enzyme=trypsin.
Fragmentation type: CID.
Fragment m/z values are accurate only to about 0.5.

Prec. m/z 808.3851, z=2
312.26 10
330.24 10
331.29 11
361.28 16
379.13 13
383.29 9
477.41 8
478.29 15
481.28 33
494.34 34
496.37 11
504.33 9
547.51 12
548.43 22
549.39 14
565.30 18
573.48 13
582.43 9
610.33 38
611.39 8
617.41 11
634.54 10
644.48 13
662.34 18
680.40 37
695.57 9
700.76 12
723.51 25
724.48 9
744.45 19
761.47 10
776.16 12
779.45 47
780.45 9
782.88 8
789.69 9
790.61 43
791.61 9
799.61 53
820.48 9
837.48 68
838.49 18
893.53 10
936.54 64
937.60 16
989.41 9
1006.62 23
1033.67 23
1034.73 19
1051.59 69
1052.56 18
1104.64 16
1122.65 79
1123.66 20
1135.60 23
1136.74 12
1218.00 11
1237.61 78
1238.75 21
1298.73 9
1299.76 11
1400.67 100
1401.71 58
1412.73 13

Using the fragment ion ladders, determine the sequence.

Precursor record: m/z 808.3851 | charge 2+ | neutral mass 1614.756 Da.

y ladder, read from the C-terminal end, beginning with water plus a proton (19.018):
y? 481.28: +462.26 = a stretch of undetermined residues
y? 610.33: +129.05 = E
y? 723.51: +113.18 = L/I
y? 837.48: +113.97 = N
y? 936.54: +99.06 = V
y? 1051.59: +115.05 = D
y? 1122.65: +71.06 = A
y? 1237.61: +114.96 = D
y? 1400.67: +163.06 = Y
Between the last y ion and the whole peptide (MH+): 215.09 = possibly K/Q + S, or N + T (order not shown)

b series, read from the N-terminus, beginning at a proton (1.007):
b? 379.13: +378.12 = a stretch of undetermined residues
b? 494.34: +115.21 = D
b? 565.30: +70.96 = A
b? 680.40: +115.10 = D
b? 779.45: +99.05 = V
b? 893.53: +114.08 = N
b? 1006.62: +113.09 = L/I
b? 1135.60: +128.98 = E
b? 1298.73: +163.13 = Y
b? 1412.73: +114.00 = N
Step from the last b ion to MH+ less water: 185.02 = possibly A + N, or G + K/Q (order not shown)

Together the steps give (215.09 Da)YDADVNLEYN(185.02 Da), with each open stretch written as its mass. L stands for leucine or isoleucine, which have the same mass.

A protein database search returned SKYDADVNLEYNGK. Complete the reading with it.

215.09 = SK (calculated 215.127)
185.02 = GK (calculated 185.116)
Calculated mass 1614.753 Da; observed 1614.756 Da.

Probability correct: 99%
Marked peaks: b3-H2O 361.28; b3 379.13; y4 481.28; b4 494.34; b5 565.30; y5 610.33; y5+i 611.39; b6-H2O 662.34; b6 680.40; y6 723.51; y6+i 724.48; b7-H2O 761.47; b7 779.45; b7+i 780.45; parent-H2O^2 799.61; y7-NH3 820.48; y7 837.48; y7+i 838.49; b8 893.53; y8 936.54; y8+i 937.60; b9 1006.62; y9 1051.59; y9+i 1052.56; y10-H2O 1104.64; y10 1122.65; y10+i 1123.66; b10 1135.60; b10+i 1136.74; y11 1237.61; y11+i 1238.75; b11 1298.73; y12 1400.67; y12+i 1401.71; b12 1412.73